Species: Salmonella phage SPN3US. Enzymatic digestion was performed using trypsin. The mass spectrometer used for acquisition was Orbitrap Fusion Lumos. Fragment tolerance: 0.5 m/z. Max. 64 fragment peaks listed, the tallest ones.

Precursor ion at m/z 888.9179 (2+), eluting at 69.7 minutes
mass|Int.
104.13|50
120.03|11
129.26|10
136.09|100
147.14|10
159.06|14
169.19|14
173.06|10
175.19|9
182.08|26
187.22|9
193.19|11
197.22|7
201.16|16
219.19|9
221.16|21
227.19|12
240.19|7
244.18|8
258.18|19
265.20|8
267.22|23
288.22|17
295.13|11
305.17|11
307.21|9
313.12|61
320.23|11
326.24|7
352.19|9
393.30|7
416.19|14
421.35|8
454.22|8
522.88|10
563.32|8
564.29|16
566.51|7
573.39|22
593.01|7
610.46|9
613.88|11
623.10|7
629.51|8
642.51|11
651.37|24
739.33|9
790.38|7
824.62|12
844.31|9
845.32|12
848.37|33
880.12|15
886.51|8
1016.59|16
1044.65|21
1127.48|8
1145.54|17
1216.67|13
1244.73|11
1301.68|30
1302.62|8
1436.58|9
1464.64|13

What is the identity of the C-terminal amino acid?
Tyrosine [Y].

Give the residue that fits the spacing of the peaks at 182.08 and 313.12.
A residue mass of 131.04, that of methionine (M), matches the observed gap of 131.04.

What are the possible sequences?
TGEQFERPVTVGYMY
How sure: very high, 99%

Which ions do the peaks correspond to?
182.08 y1
313.12 y2
159.06 b2
288.22 b3
416.19 b4
563.32 b5
848.37 b7
1044.65 b9
522.88 b9++
1145.54 b10
573.39 b10++
1244.73 b11
623.10 b11++
1301.68 b12
651.37 b12++
1464.64 b13
295.13 y2-H2O
1127.48 b10-H2O
1216.67 a11
880.12 precursor-H2O++
104.13 immonium M
120.03 immonium F
136.09 immonium Y
1302.62 b12 13C